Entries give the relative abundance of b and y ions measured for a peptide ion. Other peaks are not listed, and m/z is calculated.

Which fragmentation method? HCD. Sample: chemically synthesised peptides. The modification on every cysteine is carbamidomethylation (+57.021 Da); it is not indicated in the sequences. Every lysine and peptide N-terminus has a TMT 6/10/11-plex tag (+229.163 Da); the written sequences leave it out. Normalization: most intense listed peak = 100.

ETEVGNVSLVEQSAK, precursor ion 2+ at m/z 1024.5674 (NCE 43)
359.213, 72 (b1)
376.276, 51 (y1)
447.313, 27 (y2)
460.260, 42 (b2)
534.345, 26 (y3)
589.303, 100 (b3)
662.403, 15 (y4)
688.371, 28 (b4)
745.393, 23 (b5)
791.446, 13 (y5)
859.436, 43 (b6)
890.514, 6 (y6)
958.504, 12 (b7)
1003.599, 3 (y7)
1045.536, 12 (b8)
1090.631, 3 (y8)
1158.620, 3 (b9)
1257.689, 1 (b10)

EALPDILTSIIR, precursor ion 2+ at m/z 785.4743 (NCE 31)
175.119, 30 (y1)
288.203, 3 (y2)
359.213, 38 (b1)
401.287, 1 (y3)
430.250, 49 (b2)
488.319, 3 (y4)
514.311, 1 (y9++)
543.334, 100 (b3)
589.367, 4 (y5)
640.387, 1 (b4)
702.451, 5 (y6)
755.414, 66 (b5)
815.535, 74 (y7)
868.498, 18 (b6)
930.562, 4 (y8)
981.582, 8 (b7)
1027.615, 93 (y9)
1082.630, 4 (b8)
1140.699, 15 (y10)
1169.661, 5 (b9)
1211.736, 27 (y11)
1282.746, 5 (b10)
1395.830, 9 (b11)

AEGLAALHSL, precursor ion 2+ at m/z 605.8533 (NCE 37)
110.071, 100 (immonium H)
132.102, 2 (y1)
219.134, 3 (y2)
301.207, 4 (b1)
356.193, 26 (y3)
430.250, 4 (b2)
469.277, 1 (y4)
487.271, 5 (b3)
496.790, 8 (b8++)
540.314, 9 (y5)
600.355, 13 (b4)
671.393, 28 (b5)
742.430, 60 (b6)
855.514, 34 (b7)

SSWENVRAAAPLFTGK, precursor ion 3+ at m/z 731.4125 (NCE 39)
317.202, 47 (b1)
376.276, 64 (y1)
404.234, 36 (b2)
433.297, 93 (y2)
446.279, 12 (y6++)
481.797, 2 (y7++)
534.345, 100 (y3)
580.307, 9 (b8++)
590.314, 33 (b3)
615.825, 32 (b9++)
651.344, 33 (b10++)
680.419, 14 (y11++)
681.413, 86 (y4)
699.870, 24 (b11++)
719.356, 54 (b4)
737.441, 36 (y12++)
756.412, 30 (b12++)
794.497, 22 (y5)
801.962, 10 (y13++)
829.946, 20 (b13++)
833.399, 59 (b5)
880.470, 11 (b14++)
891.550, 83 (y6)
895.002, 11 (y14++)
908.981, 8 (b15++)
932.468, 19 (b6)
938.518, 14 (y15++)
962.587, 15 (y7)
1033.624, 10 (y8)
1104.661, 12 (y9)
1301.680, 7 (b10)